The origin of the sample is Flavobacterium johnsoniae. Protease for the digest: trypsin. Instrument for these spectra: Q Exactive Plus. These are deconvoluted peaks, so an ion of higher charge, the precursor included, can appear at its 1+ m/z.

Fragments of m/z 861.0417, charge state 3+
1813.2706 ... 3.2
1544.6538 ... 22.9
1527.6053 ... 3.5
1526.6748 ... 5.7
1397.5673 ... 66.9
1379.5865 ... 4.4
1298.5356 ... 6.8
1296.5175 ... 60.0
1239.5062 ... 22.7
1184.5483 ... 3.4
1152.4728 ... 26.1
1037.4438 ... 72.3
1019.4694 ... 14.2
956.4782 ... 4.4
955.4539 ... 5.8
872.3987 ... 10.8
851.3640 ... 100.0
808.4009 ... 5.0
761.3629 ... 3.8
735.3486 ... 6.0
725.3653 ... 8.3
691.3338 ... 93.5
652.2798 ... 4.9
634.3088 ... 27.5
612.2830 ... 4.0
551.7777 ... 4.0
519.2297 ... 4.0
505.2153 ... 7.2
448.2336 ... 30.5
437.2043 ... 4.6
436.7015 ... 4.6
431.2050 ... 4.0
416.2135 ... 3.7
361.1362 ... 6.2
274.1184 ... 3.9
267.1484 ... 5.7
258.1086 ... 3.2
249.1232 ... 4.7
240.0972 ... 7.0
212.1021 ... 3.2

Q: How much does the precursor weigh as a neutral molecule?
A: 2580.103 Da, the result of (m/z minus 1.00728) times 3.

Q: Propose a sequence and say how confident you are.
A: EQKPM[Oxidation]LM[Oxidation]FFTGSDWC[Carbamidomethyl]GWC[Carbamidomethyl]IR
Probability: 0.99
Could also be: none

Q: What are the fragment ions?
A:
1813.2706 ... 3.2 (?)
1544.6538 ... 22.9 (?)
1527.6053 ... 3.5 (y12-NH3)
1526.6748 ... 5.7 (b13-H2O)
1397.5673 ... 66.9 (y11)
1379.5865 ... 4.4 (?)
1298.5356 ... 6.8 (?)
1296.5175 ... 60.0 (y10)
1239.5062 ... 22.7 (y9)
1184.5483 ... 3.4 (b9)
1152.4728 ... 26.1 (y8)
1037.4438 ... 72.3 (y7)
1019.4694 ... 14.2 (b8-H2O)
956.4782 ... 4.4 (?)
955.4539 ... 5.8 (?)
872.3987 ... 10.8 (b7-H2O)
851.3640 ... 100.0 (y6)
808.4009 ... 5.0 (?)
761.3629 ... 3.8 (?)
735.3486 ... 6.0 (?)
725.3653 ... 8.3 (b6-H2O)
691.3338 ... 93.5 (y5)
652.2798 ... 4.9 (internal PM[Oxidation]LM[Oxidation]F)
634.3088 ... 27.5 (y4)
612.2830 ... 4.0 (b5-H2O)
551.7777 ... 4.0 (?)
519.2297 ... 4.0 (y7^2)
505.2153 ... 7.2 (internal PM[Oxidation]LM[Oxidation])
448.2336 ... 30.5 (y3)
437.2043 ... 4.6 (b7-H2O^2 isotope)
436.7015 ... 4.6 (b7-H2O^2)
431.2050 ... 4.0 (y3-NH3)
416.2135 ... 3.7 (?)
361.1362 ... 6.2 (internal TGSD)
274.1184 ... 3.9 (?)
267.1484 ... 5.7 (?)
258.1086 ... 3.2 (b2)
249.1232 ... 4.7 (internal FT)
240.0972 ... 7.0 (b2-H2O)
212.1021 ... 3.2 (?)

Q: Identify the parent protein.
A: Protein disulfide-isomerase (SAMN05444388_101519, A0A1M6QRD6), residues 38 to 57; number of other genes with the same peptide: 1.

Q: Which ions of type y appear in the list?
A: y3, y4, y5, y6, y7, y8, y9, y10 and y11.